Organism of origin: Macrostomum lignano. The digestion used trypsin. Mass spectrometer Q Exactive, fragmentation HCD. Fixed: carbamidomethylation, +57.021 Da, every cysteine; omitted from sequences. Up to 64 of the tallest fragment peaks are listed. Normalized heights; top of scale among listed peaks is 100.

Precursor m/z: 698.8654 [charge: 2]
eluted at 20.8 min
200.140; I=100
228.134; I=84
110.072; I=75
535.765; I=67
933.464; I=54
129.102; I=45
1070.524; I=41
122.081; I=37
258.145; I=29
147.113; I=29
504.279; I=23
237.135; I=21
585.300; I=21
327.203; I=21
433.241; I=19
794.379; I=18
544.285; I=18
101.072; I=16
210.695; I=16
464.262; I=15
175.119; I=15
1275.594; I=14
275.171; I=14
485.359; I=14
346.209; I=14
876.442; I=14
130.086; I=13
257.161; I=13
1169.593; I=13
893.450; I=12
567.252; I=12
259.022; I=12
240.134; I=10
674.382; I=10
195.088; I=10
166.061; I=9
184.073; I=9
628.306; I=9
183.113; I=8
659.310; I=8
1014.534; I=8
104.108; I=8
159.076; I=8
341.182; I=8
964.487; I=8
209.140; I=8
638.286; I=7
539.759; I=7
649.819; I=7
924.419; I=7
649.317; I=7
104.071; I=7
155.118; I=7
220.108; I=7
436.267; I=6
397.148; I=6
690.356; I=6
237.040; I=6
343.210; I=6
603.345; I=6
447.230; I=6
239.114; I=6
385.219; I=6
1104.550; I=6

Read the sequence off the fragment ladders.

The precursor is at m/z 698.8654, its charge is 2+, and its neutral mass is 1395.716 Da.

In the y series, reading runs from the C-terminus and begins at water plus a proton (19.018):
y1 147.113: +128.095 = K
y2 275.171: +128.058 = Q
y3 346.209: +71.038 = A
y4 433.241: +87.032 = S
y5 504.279: +71.038 = A
y6 603.345: +99.066 = V
y7 674.382: +71.037 = A
y9 876.442: +202.060 = a gap consistent with A + M, or D + S
y10 933.464: +57.022 = G
y11 1070.524: +137.060 = H
y12 1169.593: +99.069 = V
Interval from the last y ion to the full peptide (MH+): 227.13 = a gap consistent with A + R, or L/I + N, or Q + V

b ladder, read from the N-terminal end, beginning with a proton (1.007):
b2 228.134: +227.127 = a gap consistent with A + R, or L/I + N, or Q + V
b3 327.203: +99.069 = V
b4 464.262: +137.059 = H
b(n) 794.379: +330.117 = a gap (residues unknown)
b(n) 893.450: +99.071 = V
b(n) 964.487: +71.037 = A

The steps fix {227.127}VHG{202.060}AVASAQK, where a mass stands for residues that they leave open.

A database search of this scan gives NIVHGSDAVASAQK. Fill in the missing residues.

NI weighs 227.127, for the gap of 227.127.
SD weighs 202.059, for the gap of 202.060.
Whole peptide: calculated 1395.711 Da, measured 1395.716.

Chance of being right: 99%
Fragment ions: y1+ 147.113, y2+ 275.171, y3+ 346.209, y4+ 433.241, y5+ 504.279, y6+ 603.345, y7+ 674.382, y9+ 876.442, y10+ 933.464, y11+ 1070.524, y11++ 535.765, y12+ 1169.593, y12++ 585.300, b2+ 228.134, b3+ 327.203, b4+ 464.262, b8+ 794.379, b9+ 893.450, b9++ 447.230, b10+ 964.487, y1-H2O+ 129.102, y1-NH3+ 130.086, y2-H2O+ 257.161, y2-NH3+ 258.145, b12-H2O+ 1104.550, a2+ 200.140, a4+ 436.267, parent-NH3++ 690.356, int(AS) 159.076, int(HG) 195.088, int(VH-CO) 209.140, int(VH) 237.135, int(HGSD) 397.148, immonium Q 101.072, immonium H 110.072